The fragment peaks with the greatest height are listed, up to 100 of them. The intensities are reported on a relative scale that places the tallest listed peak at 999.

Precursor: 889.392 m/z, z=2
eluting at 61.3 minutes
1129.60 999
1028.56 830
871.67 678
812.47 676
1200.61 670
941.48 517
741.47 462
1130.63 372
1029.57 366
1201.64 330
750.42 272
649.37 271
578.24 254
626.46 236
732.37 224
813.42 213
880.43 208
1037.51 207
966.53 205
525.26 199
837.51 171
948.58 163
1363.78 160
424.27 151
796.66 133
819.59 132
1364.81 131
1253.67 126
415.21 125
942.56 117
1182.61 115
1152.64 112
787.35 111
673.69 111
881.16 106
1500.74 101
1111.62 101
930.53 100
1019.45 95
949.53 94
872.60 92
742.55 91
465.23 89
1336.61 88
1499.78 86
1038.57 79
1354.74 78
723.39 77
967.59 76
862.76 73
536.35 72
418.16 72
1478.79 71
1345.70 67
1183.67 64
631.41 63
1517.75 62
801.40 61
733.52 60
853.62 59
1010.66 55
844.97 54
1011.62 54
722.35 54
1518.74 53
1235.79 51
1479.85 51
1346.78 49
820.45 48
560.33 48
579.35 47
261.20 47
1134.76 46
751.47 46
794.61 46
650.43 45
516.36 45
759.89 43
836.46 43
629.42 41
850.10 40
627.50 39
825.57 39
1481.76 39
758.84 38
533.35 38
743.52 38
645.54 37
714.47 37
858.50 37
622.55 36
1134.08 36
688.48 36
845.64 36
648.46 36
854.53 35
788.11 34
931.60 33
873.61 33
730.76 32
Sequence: unknown
Observed mass: 1776.769 Da

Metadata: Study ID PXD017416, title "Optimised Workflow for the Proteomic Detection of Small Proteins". The sample was obtained from Bacillus subtilis subsp. subtilis str. 168. Sample details: strain: 168 trp+; material: cells; extract: trypsin digest; method: LTQ Orbitrap Elite, CID. The enzyme used for digestion was trypsin. Fragmentation was done with CID. Fragment masses are of low resolution, good to about 0.5 m/z.